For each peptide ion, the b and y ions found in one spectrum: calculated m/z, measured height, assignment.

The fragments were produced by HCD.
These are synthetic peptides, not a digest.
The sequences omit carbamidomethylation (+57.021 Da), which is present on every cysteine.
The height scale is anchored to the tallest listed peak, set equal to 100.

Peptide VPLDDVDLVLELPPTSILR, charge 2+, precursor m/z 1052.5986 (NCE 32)
{175.119, 6} y1
{197.128, 11} b2
{288.203, 3} y2
{310.213, 3} b3
{401.287, 1} y3
{425.239, 5} b4
{488.319, 2} y4
{540.266, 27} b5
{589.367, 1} y5
{639.335, 5} b6
{686.420, 7} y6
{754.362, 18} b7
{783.472, 100} y7
{867.446, 21} b8
{896.556, 31} y8
{966.514, 6} b9
{1025.599, 31} y9
{1079.598, 2} b10
{1138.683, 61} y10
{1208.641, 2} b11
{1237.751, 30} y11
{1321.725, 1} b12
{1350.836, 14} y12
{1465.862, 24} y13
{1564.931, 5} y14
{1679.958, 3} y15
{1794.985, 4} y16
{1908.069, 3} y17

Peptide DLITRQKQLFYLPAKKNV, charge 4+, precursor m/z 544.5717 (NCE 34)
{118.086, 36} y1
{229.118, 64} b2
{232.129, 7} y2
{280.182, 1} y5 2+
{328.708, 77} y6 2+
{342.202, 11} b3
{360.224, 24} y3
{385.250, 6} y7 2+
{428.256, 6} b7 2+
{443.250, 5} b4
{466.782, 2} y8 2+
{488.319, 18} y4
{492.285, 10} b8 2+
{526.312, 2} y13 3+
{540.316, 13} y9 2+
{548.827, 12} b9 2+
{559.356, 16} y5
{596.858, 3} y10 2+
{599.351, 8} b5
{612.028, 11} y15 3+
{622.362, 15} b10 2+
{648.719, 2} b16 3+
{649.723, 17} y16 3+
{656.409, 100} y6
{660.887, 1} y11 2+
{703.893, 9} b11 2+
{727.410, 8} b6
{769.493, 8} y7
{855.505, 14} b7
{932.556, 5} y8
{983.563, 2} b8
{1079.625, 2} y9
{1096.647, 1} b9

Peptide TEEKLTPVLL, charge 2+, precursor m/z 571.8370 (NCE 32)
{132.102, 32} y1
{231.098, 26} b2
{245.186, 79} y2
{344.254, 1} y3
{351.687, 2} b6 2+
{360.140, 9} b3
{400.213, 28} b7 2+
{441.307, 14} y4
{449.748, 8} b8 2+
{488.235, 10} b4
{506.290, 3} b9 2+
{542.355, 2} y5
{601.319, 23} b5
{702.367, 53} b6
{783.534, 1} y7
{799.420, 6} b7
{898.488, 100} b8
{912.576, 9} y8
{1011.572, 12} b9